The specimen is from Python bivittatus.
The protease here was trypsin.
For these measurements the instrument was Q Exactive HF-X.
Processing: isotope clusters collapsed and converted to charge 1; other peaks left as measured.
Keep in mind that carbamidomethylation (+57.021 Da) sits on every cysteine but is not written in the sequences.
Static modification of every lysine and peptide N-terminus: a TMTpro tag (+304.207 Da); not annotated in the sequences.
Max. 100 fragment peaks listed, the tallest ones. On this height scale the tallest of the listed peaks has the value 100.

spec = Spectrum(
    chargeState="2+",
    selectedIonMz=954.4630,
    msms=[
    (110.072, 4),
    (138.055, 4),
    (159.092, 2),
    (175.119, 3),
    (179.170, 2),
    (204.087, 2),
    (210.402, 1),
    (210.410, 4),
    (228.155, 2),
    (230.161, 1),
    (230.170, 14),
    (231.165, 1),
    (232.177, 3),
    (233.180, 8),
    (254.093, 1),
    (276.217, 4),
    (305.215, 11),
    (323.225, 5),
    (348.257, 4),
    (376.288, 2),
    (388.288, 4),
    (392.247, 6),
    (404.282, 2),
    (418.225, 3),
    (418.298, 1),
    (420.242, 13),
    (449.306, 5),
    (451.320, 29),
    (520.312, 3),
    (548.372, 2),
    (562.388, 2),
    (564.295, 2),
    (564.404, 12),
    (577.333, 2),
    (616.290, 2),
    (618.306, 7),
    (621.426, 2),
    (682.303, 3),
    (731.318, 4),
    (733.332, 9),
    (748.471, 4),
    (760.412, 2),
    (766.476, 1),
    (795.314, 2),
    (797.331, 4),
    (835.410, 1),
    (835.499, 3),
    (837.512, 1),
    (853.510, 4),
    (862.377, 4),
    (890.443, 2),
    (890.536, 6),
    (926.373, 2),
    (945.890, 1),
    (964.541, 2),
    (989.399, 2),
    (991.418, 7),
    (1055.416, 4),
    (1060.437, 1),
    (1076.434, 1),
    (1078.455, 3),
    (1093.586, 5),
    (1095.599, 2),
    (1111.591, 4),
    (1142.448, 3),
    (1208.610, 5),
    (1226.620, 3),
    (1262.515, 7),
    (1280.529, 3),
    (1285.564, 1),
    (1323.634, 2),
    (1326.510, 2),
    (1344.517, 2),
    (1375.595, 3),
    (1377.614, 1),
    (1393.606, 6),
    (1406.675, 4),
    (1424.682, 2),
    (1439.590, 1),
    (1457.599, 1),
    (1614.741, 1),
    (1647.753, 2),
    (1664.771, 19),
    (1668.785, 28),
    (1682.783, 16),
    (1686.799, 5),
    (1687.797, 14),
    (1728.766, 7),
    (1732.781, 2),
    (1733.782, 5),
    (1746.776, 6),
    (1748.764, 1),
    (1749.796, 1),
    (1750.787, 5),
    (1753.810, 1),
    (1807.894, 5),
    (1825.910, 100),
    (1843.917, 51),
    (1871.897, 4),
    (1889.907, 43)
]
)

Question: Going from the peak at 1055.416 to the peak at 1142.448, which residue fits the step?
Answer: The spacing of 87.032 matches serine (S), whose residue mass is 87.032.

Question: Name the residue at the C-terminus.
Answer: Lysine, i.e. K.

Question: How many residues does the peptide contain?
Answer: It has 10 residues.

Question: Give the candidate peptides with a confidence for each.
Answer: DM[+15.9949]DDEESW[+15.9949]IK, 0.90

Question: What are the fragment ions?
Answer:
451.320	y1
564.404	y2
766.476	y3
853.510	y4
1111.591	y6
1226.620	y7
420.242	b1
682.303	b3
797.331	b4
926.373	b5
1055.416	b6
1142.448	b7
1344.517	b8
1457.599	b9
748.471	y3-H2O
835.499	y4-H2O
964.541	y5-H2O
1093.586	y6-H2O
1208.610	y7-H2O
1323.634	y8-H2O
1424.682	y9-CH4SO
618.306	b3-CH4SO
733.332	b4-CH4SO
862.377	b5-CH4SO
991.418	b6-CH4SO
1078.455	b7-CH4SO
1280.529	b8-CH4SO
1326.510	b8-H2O
1393.606	b9-CH4SO
1439.590	b9-H2O
392.247	a1
159.092	imm(W)
305.215	tag ion

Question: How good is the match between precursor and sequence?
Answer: Using the theoretical m/z of 954.4631, one obtains an error of -0.1 ppm.

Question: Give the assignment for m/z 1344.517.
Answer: The signal at m/z 1344.517 is annotated b8: the first 8 residues (DMDDEESW), charge 1+.

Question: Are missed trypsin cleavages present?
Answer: None.

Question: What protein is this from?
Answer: Spectrin alpha chain, non-erythrocytic 1 (SPTAN1, A0A9F2WB58), residues 1789 to 1798.